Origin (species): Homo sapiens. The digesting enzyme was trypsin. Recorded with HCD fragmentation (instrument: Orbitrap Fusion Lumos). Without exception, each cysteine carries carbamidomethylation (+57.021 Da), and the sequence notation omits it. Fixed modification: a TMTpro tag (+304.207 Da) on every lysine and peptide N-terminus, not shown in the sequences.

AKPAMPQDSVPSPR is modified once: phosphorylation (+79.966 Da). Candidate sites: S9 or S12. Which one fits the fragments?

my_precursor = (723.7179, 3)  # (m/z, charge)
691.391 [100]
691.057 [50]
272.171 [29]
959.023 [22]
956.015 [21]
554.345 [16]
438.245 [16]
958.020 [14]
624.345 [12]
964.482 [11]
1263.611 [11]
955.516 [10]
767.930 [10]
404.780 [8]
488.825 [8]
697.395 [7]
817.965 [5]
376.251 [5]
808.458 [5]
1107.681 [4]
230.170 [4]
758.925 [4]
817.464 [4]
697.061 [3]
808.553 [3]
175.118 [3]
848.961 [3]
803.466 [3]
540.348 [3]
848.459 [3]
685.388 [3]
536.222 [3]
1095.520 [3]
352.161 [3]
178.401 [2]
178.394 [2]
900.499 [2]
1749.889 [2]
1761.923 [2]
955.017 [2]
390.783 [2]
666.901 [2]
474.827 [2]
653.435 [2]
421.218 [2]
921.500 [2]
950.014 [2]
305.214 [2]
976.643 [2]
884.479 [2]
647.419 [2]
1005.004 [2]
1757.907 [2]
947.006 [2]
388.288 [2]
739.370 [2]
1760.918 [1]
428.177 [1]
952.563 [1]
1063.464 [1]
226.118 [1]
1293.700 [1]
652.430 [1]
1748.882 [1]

S12 bears the modification, and the peptide is AKPAMPQDSVPS(+79.97)PR. For y4 at 536.222, b9++ at 767.930 and b10++ at 817.464, S12 gives a match and placement on S9 gives none.

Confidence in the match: 0.99
Peak annotations: y1 at 175.118 | PQ internal at 226.118 | y2 at 272.171 | cleaved tag at 305.214 | b1 at 376.251 | b2++ at 404.780 | PQDS internal at 428.177 | y4-H3PO4 at 438.245 | b4++ at 488.825 | y4 at 536.222 | b5++ at 554.345 | y6-H3PO4 at 624.345 | b7++ at 666.901 | precursor-H3PO4+++ at 691.057 | precursor-H3PO4+++ 13C at 691.391 | y7-H3PO4 at 739.370 | b9-H2O++ at 758.925 | b9++ at 767.930 | b10-H2O++ at 808.458 | b2 at 808.553 | b10++ at 817.464 | b10++ 13C at 817.965 | y13-H3PO4++ at 848.459 | y13-H3PO4++ 13C at 848.961 | b12-H3PO4++ at 900.499 | y9-H3PO4 at 964.482 | b4 at 976.643 | y10-H3PO4 at 1095.520 | b5 at 1107.681 | y12-H3PO4 at 1263.611